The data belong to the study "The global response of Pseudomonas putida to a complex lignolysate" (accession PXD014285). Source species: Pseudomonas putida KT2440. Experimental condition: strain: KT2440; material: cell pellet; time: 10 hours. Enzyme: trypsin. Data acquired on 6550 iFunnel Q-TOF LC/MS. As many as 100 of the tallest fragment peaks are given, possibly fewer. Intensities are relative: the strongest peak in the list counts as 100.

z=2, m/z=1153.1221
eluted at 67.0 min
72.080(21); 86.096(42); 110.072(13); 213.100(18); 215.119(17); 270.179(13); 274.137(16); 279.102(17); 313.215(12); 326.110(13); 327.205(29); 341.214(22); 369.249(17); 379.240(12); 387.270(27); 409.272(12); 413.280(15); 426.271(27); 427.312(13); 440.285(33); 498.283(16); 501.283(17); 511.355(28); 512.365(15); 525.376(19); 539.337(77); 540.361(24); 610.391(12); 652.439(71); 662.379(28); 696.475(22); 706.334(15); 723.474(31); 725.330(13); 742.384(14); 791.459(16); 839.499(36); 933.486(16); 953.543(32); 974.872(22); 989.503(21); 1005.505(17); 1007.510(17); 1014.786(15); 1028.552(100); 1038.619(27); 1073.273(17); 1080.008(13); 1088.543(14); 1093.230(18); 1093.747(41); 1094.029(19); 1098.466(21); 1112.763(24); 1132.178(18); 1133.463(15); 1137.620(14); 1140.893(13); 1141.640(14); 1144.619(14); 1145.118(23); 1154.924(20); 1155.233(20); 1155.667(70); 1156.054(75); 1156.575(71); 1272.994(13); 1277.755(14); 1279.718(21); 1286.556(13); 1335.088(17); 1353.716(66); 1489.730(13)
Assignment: GLGIVVIADNPDLPWTQEVLR, fairly high
Molecular formula: C105H169N27O31
Theoretical neutral mass: 2304.2478 Da
Precursor mass error: -7.9 ppm
Explained intensity: 28%
Source protein: N(4)-bis(aminopropyl)spermidine synthase C-terminal domain-containing protein (PP_5395, Q88BY9)
Organism: Pseudomonas putida
Measured neutral mass: 2304.230 Da
Order not fixed by the main ion series: G1-I4, V6-I7, D9-N10, P11-D12, P14-E18, V19-R21
Assignments: y3 (387.270) | y8 (1028.552) | y9 (1141.640) | y11 (1353.716) | y16++ (933.486) | b4 (341.214) | b5 (440.285) | b7 (652.439) | b8 (723.474) | parent-NH3++ (1144.619) | int(GIV) (270.179) | int(GIVV) (369.249) | immonium V (72.080) | immonium L/I (86.096) | parent-NH3++ isotope (1145.118)